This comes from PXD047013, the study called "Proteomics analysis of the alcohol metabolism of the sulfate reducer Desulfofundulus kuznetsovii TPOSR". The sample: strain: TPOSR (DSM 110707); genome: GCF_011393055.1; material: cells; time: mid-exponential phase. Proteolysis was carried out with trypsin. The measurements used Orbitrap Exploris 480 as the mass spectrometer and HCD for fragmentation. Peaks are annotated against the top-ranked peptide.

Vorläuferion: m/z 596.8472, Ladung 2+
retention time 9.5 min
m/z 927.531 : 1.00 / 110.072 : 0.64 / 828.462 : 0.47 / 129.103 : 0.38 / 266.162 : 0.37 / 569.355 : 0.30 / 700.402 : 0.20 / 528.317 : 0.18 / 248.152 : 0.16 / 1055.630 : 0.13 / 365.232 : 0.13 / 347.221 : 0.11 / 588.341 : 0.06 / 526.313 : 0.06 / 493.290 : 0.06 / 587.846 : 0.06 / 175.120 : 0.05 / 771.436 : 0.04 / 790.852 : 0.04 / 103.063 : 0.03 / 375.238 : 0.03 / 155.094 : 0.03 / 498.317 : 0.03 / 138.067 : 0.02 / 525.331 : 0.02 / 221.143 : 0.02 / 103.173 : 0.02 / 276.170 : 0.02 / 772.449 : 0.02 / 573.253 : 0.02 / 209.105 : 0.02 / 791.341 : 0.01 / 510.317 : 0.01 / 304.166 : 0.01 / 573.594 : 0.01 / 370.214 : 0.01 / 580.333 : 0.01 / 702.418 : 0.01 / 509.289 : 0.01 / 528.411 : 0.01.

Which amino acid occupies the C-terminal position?
That is arginine (R).

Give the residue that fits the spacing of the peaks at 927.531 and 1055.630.
Measured gap 128.099 versus residue mass 128.095: a match to lysine (K).

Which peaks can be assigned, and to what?
imm(H) at 110.072 | y1 at 175.120 | b2-H2O at 248.152 | b2 at 266.162 | b3-H2O at 347.221 | b3 at 365.232 | y3 at 375.238 | b5 at 493.290 | y10++ at 528.317 | parent-H2O++ at 587.846 | y6 at 700.402 | y7 at 771.436 | y8 at 828.462 | y9 at 927.531 | y10 at 1055.630

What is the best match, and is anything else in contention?
HKVGAPVEISR
ID confidence: 99%
Other possibilities: none close

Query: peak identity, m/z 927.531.
m/z: 927.531 | Ion: y9 | Description: the last 9 residues (VGAPVEISR), charge 1+

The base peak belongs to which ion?
The ion at m/z 927.531 is y9, corresponding to the last 9 residues (VGAPVEISR), charge 1+.